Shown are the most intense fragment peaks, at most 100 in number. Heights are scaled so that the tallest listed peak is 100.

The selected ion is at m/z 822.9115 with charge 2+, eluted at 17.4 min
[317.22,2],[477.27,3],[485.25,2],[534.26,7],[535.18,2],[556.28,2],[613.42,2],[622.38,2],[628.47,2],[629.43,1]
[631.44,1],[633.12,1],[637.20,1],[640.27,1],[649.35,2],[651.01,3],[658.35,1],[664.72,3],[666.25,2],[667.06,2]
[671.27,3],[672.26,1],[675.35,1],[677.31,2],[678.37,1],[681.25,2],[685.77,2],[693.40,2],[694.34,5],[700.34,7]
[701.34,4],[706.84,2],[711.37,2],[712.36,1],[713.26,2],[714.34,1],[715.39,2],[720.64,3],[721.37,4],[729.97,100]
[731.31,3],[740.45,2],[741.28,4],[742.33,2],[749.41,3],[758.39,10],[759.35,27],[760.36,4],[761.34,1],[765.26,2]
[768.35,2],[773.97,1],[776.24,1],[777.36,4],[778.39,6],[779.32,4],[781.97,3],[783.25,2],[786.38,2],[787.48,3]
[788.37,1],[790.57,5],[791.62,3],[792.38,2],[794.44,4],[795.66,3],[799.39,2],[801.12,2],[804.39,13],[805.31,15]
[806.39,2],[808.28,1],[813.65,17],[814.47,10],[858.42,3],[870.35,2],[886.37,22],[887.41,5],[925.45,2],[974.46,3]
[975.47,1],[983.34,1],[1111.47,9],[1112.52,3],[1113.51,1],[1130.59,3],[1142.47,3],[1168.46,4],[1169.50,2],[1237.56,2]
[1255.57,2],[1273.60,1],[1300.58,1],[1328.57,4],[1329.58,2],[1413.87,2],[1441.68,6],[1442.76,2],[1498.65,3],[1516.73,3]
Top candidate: WASGIRSQPQGC[Carbamidomethyl]LGK
Estimated confidence: 90%
PTMs: carbamidomethylation on C12; Formula: C70H113N23O21S; Calculated mass: 1643.8202 Da; Matched intensity: 53%; Neutral mass: 1643.808 Da; Order not fixed by the main ion series: G4-I5, P9-Q10, L13-G14
Annotated peaks:
y4 477.27
y5 534.26
y5 M+1 535.18
y12²⁺ 651.01
b6 671.27
b6 M+1 672.26
y13²⁺ 694.34
y14²⁺ 729.97
b7 758.39
y7 759.35
y7 M+1 760.36
p-H2O²⁺ 813.65
a8 858.42
b8 886.37
y9 974.46
y9 M+1 975.47
b10 1111.47
y10 1130.59
b11 1168.46
b11 M+1 1169.50
b12 1328.57
b12 M+1 1329.58
b14 1498.65

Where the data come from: Sample details: run type: standard; material: synthetic tryptic peptide pool. Instrument used: Orbitrap Fusion ETD. Fragmentation used: CID. MS2 resolution: low (0.5 m/z tolerance). No biological sample was used; the peptides were synthesised.